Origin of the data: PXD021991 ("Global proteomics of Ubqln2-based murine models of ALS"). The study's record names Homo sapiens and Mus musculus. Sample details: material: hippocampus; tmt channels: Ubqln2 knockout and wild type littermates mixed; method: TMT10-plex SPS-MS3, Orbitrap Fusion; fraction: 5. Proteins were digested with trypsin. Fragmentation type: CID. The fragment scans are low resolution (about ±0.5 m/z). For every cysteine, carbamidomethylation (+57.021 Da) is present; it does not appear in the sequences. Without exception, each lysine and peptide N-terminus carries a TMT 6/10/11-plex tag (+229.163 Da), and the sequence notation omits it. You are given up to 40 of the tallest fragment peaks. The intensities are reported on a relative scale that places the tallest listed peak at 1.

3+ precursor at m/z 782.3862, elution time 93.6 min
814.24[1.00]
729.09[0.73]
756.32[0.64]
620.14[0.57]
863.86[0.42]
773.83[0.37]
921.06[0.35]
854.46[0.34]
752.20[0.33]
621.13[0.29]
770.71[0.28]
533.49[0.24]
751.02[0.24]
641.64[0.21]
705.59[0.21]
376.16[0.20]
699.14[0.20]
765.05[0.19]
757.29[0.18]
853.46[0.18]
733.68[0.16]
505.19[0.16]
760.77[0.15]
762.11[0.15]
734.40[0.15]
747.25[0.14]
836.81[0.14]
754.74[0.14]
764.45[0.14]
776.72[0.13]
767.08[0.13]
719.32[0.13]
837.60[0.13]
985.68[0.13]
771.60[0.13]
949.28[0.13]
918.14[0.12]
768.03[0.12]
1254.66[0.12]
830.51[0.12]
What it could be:
#1 LLHEDLDESDDDVDEK - firm
Mods: only the fixed ones | Elemental formula: C93[13C]8H159N21[15N]2O40 | Monoisotopic mass: 2344.1324 Da | Cleavages seen: 9 of 15 | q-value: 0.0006 | Organism: Mus musculus | Neutral mass: 2344.137 Da | Order taken from the database: L1-D5, L6-D7, E8-S9
Marked peaks: {"814.24": "b12++", "756.32": "b11++", "620.14": "y3", "863.86": "b13++", "921.06": "b14++", "854.46": "b13-H2O++", "621.13": "y3 isotope", "533.49": "b7++", "641.64": "b9++", "376.16": "y1", "699.14": "b10++", "505.19": "y2", "747.25": "b11-H2O++", "754.74": "y11++", "719.32": "y4", "985.68": "b15++", "949.28": "y6"}